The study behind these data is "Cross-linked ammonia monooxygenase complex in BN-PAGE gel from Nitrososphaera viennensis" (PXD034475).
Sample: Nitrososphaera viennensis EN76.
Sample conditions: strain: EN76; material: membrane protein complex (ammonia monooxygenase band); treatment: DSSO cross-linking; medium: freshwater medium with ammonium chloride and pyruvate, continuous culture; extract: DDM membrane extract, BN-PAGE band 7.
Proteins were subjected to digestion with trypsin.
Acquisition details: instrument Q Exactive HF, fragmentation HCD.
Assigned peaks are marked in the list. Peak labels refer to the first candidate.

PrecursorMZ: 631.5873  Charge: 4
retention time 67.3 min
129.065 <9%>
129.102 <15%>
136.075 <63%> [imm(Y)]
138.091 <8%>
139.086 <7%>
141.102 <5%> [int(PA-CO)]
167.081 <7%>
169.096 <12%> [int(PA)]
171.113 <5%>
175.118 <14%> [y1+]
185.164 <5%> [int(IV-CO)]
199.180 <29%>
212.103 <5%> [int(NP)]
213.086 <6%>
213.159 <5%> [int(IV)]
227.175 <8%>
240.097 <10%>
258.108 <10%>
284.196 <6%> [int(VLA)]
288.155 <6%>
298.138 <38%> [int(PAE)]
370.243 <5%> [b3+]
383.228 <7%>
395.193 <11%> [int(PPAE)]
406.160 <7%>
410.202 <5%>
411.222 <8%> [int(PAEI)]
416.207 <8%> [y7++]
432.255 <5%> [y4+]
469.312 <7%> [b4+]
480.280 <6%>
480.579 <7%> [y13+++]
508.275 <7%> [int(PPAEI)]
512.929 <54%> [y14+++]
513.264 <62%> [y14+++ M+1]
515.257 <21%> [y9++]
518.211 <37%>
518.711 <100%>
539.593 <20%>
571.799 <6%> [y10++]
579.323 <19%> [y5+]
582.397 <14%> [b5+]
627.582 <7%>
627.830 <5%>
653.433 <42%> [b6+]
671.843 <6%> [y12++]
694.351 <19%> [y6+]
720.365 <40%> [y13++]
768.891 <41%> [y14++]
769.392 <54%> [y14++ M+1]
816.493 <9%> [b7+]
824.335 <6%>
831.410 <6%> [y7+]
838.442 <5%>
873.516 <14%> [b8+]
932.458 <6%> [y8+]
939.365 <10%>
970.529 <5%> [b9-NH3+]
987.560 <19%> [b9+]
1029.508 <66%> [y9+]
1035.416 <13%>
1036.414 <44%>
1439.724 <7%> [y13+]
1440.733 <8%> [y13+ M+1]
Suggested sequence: KQIVLAYGNPPAEIPTHDFGSLR - 99%
Formula: C115H179N31O33; Precursor mass error: -3.2 ppm; Intensity explained: 65%; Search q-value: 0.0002; Protein match: Uncharacterized protein (NVIE_013950, A0A060HK17); Protein's organism: Nitrososphaera viennensis; Precursor neutral mass: 2522.320 Da; Stretches of unproven order: K1-I3, A12-E13, G20-L22